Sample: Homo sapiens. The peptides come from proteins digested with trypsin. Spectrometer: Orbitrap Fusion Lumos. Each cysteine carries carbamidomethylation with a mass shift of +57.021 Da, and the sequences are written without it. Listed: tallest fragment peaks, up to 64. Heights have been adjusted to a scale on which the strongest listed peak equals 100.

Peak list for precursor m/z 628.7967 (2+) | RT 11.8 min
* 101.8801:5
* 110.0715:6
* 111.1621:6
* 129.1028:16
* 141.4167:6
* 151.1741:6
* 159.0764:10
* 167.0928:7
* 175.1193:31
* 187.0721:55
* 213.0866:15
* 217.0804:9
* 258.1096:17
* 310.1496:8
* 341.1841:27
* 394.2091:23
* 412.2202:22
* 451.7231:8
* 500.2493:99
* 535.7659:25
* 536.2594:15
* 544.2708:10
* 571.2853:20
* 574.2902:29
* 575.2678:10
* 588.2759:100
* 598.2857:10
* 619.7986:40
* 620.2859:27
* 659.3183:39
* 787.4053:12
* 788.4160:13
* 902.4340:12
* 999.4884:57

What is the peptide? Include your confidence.
N(deam)AAPDKAPGSGDR - 0.99

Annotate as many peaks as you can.
y(6) = 588.2759 | y(10)++ = 500.2493 | y(10) = 999.4884 | b(2) = 187.0721 | precursor-H2O++ = 619.7986 | y(7) = 659.3183 | y(1) = 175.1193 | PDK internal = 341.1841 | precursor-NH3++ = 620.2859 | y(11)++ = 535.7659 | y(8)++ = 394.2091 | APDK internal = 412.2202 | y(12)++ = 571.2853 | b(3) = 258.1096 | PD internal = 213.0866 | y(8) = 787.4053 | y(9) = 902.4340 | a(2) = 159.0764 | b(6) = 598.2857 | y(9)++ = 451.7231

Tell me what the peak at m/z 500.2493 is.
The peak at m/z 500.2493 is the ion y(10)++, which here means the last 10 residues (PDKAPGSGDR), charge 2+.

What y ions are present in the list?
y1, y6, y7, y8, y9, y10, y11 and y12.

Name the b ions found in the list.
b2, b3 and b6.

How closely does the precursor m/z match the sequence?
The m/z calculates to 628.7969, so the error is -0.4 ppm.